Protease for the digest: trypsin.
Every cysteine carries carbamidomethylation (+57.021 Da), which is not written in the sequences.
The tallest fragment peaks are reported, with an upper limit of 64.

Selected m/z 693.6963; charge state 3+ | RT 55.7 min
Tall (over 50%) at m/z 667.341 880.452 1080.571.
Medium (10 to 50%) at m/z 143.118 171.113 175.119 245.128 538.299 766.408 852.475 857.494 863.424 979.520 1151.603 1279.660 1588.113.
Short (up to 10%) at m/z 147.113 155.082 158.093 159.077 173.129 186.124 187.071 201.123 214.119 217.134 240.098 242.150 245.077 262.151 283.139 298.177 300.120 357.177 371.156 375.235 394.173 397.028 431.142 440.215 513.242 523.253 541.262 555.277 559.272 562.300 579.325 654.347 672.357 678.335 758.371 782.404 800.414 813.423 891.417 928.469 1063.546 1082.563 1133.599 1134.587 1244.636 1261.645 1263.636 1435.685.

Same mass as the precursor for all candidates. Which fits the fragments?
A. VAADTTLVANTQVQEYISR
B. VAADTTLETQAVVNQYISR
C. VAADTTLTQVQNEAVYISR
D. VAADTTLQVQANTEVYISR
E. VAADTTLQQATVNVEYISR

E. The b and y ion matches total 11 for A, 9 for B, 9 for C, 12 for D and 18 for E.

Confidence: near certain, 99%
Peak assignments: a2 at 143.118, y1-NH3 at 158.093, internal-AD-CO at 159.077, b2 at 171.113, internal-TV-CO at 173.129, y1 at 175.119, internal-VN-CO at 186.124, internal-AD at 187.071, internal-TV at 201.123, internal-VN at 214.119, b3 at 242.150, y2-NH3 at 245.128, y2 at 262.151, b4 at 357.177, y3 at 375.235, b5-H2O at 440.215, y4 at 538.299, b6-H2O at 541.262, b6 at 559.272, b7-H2O at 654.347, y5 at 667.341, b7 at 672.357, y6 at 766.408, b8-H2O at 782.404, b8 at 800.414, y7-NH3 at 863.424, y7 at 880.452, b9 at 928.469, y8 at 979.520, y9-NH3 at 1063.546, y9 at 1080.571, y10-H2O at 1133.599, y10-NH3 at 1134.587, y10 at 1151.603, y11-H2O at 1261.645, y11 at 1279.660